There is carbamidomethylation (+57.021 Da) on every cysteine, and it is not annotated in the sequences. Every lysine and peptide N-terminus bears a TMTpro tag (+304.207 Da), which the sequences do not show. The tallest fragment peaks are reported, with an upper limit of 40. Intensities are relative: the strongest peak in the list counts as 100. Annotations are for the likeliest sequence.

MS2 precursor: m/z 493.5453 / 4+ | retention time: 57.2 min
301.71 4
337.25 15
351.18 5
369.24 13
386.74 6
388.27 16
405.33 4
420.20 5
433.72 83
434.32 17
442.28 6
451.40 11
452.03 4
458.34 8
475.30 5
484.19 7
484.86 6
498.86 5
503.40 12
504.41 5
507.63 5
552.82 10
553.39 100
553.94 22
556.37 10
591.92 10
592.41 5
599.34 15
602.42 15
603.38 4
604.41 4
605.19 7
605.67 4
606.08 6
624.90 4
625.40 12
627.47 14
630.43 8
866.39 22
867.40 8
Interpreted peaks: 484.19 = y4; 599.34 = y5 +D; 866.39 = y8 +PGL; 433.72 = y8^2; 503.40 = b2 +VV; 602.42 = b3 +V; 337.25 = b4^2 +A; 553.39 = b5^2 +K; 630.43 = b7^2 +PG; 475.30 = a2; 504.41 = b2 M+1; 603.38 = b3 M+1; 867.40 = y8 M+1
Candidate sequences:
1. VVVAKPGLDGHDR	99%
PTMs: only the fixed ones
Calculated monoisotopic mass: 1970.1558 Da
Mass error: -1.9 ppm
Bond coverage: 7 of 12
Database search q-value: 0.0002
Neutral mass: 1970.152 Da
Residues the ladder does not order: V1-V2, P6-G7, G10-R13

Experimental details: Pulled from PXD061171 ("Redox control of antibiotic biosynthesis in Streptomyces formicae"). Sample origin: Streptomyces formicae. Sample conditions: material: whole-cell biomass; medium: SFM agar; time: 5 days growth. Proteolysis was carried out with trypsin. Data were collected with CID fragmentation on Orbitrap Eclipse. Fragment m/z values are accurate only to about 0.5.